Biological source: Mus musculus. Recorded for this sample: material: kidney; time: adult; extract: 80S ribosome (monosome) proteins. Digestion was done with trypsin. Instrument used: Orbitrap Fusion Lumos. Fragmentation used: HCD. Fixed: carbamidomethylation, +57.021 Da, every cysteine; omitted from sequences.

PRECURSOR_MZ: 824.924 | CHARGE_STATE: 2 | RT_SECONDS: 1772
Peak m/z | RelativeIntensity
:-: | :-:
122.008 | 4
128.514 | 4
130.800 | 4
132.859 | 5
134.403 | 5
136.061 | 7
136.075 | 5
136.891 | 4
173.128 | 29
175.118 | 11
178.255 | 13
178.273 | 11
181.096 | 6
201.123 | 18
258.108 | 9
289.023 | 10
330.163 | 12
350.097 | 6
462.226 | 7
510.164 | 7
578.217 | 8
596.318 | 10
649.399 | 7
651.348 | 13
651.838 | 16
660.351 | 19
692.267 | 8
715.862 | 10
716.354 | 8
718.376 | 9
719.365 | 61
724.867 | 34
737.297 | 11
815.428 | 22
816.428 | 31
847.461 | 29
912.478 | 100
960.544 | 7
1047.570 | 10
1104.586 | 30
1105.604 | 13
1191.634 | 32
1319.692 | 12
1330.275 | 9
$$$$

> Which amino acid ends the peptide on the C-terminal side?
It is arginine (R).

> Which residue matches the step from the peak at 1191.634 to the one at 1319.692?
The peaks are 128.058 apart, matching glutamine (Q) with residue mass 128.059.

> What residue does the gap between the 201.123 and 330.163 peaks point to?
The spacing of 129.040 matches glutamate (E), whose residue mass is 129.043.

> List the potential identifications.
SLEQSGSLKGSLSAER
Confidence: high

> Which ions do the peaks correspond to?
173.13  a2
175.12  y1
201.12  b2
258.11  internal-EQ
330.16  b3
462.23  y4
596.32  y12²⁺
651.35  y13-H2O²⁺
651.84  y13-NH3²⁺
660.35  y13²⁺
715.86  y14-H2O²⁺
716.35  y14-NH3²⁺
719.37  y7
724.87  y14²⁺
816.43  prec-NH3²⁺
847.46  y8
912.48  b9-H2O
960.54  y9
1047.57  y10
1104.59  y11
1191.63  y12
1319.69  y13